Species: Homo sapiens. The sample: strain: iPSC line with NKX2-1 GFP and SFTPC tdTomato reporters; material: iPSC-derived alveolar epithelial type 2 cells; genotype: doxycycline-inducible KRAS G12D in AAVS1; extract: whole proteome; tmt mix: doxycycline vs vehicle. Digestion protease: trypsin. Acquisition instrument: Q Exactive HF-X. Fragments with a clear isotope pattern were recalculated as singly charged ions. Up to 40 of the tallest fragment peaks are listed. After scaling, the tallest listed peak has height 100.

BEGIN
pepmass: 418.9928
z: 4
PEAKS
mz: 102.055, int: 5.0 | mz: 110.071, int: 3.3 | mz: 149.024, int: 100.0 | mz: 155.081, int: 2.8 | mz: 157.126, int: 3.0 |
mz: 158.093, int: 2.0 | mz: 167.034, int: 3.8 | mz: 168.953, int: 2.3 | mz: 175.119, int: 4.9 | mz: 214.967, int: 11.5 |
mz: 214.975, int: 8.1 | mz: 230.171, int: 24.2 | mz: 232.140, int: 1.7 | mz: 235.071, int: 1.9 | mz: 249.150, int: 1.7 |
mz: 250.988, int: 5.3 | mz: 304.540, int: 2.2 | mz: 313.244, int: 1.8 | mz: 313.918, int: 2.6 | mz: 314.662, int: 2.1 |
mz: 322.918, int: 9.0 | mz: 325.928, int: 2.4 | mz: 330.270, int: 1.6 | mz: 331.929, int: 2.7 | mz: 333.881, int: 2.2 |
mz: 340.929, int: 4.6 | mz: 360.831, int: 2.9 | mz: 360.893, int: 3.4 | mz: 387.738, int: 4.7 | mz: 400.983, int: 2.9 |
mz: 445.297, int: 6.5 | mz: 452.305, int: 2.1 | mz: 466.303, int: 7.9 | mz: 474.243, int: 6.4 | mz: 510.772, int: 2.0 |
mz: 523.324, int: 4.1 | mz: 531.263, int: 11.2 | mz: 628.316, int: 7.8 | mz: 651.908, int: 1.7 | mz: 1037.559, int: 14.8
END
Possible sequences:
* SK(tmt)EK(tmt)NPGNQGR | almost certain
Mods: a TMT 6/10/11-plex tag on K2 and a TMT 6/10/11-plex tag on K4 | Formula: C64[13C]8H123N21[15N]2O22 | Error: -0.1 ppm | Explained intensity: 29% | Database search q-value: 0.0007 | Organism: Homo sapiens | Neutral mass: 1671.942 Da
Ions assigned: imm(E) at 102.055, y1-NH3 at 158.093, y1 at 175.119, whole tag at 230.171, y2 at 232.140, y6²⁺ at 314.662, b2 at 445.297, b4²⁺ at 466.303, y4 at 474.243, b5²⁺ at 523.324, y5 at 531.263, y6 at 628.316